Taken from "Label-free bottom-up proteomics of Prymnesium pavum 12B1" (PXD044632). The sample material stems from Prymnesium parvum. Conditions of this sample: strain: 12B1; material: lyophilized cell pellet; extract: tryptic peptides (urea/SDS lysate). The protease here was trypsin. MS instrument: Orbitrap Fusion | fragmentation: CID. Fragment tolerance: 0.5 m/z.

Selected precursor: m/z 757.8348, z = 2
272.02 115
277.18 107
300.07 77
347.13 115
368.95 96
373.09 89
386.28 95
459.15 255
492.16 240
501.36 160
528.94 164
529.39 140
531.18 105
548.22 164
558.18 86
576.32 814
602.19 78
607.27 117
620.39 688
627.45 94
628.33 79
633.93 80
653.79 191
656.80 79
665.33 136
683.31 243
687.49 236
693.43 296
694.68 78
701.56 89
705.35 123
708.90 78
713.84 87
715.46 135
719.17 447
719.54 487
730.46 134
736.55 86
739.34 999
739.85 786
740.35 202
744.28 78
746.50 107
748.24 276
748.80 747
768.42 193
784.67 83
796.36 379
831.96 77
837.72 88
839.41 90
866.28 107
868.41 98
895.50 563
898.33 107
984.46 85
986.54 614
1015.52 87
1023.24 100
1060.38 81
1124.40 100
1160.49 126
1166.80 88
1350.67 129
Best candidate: (-17.03)-QPC(+57.02)C(+57.02)PGLVQTTDR
Match confidence: very strong
Modifications: cyclisation to pyroglutamate on the N-terminus, carbamidomethylation on C3 and carbamidomethylation on C4
Monoisotopic mass: 1513.6653 Da
Error: -6.8 ppm
Backbone bonds with an ion: 8 of 12
Species: Prymnesium parvum
Observed mass: 1513.655 Da
Identified fragments:
| m/z | ion |
|---|---|
| 368.95 | b3 |
| 492.16 | y4 |
| 501.36 | a4 |
| 529.39 | b4 |
| 602.19 | y5-H2O |
| 620.39 | y5 |
| 653.79 | y11 2+ |
| 665.33 | b6-H2O |
| 683.31 | b6 |
| 719.54 | y6 |
| 748.80 | prec-H2O 2+ |
| 796.36 | b7 |
| 895.50 | b8 |
| 986.54 | y9 |
| 1124.40 | b10 |